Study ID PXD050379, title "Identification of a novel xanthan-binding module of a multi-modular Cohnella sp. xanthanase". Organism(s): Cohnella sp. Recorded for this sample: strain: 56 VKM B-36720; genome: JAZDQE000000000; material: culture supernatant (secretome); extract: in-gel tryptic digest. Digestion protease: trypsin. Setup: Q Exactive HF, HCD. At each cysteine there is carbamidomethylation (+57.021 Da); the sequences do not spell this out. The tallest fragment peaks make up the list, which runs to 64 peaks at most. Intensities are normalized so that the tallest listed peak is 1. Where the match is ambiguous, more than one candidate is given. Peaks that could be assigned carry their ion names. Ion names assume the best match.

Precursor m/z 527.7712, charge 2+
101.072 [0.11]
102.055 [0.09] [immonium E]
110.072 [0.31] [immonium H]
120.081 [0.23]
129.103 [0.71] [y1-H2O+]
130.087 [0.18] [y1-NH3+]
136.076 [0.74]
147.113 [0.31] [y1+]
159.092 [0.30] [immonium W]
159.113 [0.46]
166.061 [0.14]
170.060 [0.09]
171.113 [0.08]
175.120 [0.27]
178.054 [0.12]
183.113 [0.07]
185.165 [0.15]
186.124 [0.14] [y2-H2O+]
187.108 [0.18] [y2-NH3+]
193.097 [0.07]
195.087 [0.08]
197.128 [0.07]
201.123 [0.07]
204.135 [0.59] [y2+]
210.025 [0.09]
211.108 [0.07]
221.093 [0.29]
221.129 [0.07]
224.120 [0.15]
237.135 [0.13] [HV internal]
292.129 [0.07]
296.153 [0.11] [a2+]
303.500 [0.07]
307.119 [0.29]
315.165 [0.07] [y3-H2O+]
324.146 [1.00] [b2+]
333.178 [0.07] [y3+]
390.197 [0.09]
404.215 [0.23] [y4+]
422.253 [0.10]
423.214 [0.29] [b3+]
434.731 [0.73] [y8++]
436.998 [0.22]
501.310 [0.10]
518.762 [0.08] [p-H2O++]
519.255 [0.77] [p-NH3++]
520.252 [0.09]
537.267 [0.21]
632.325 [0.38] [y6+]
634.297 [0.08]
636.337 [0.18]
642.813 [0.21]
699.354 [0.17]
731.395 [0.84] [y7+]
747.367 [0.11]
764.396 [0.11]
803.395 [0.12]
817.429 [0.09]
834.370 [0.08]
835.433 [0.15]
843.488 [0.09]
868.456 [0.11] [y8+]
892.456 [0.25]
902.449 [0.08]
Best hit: WHVIDAEGK, near certain
Formula: C48H71N13O14
Monoisotopic mass: 1053.5243 Da
Mass error: +3.3 ppm
Share of listed intensity explained: 55%
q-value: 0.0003
Source protein: Large ribosomal subunit protein uL13 (rplM, A0ABT6T9B7)
Residues: 16-24
Neutral mass: 1053.528 Da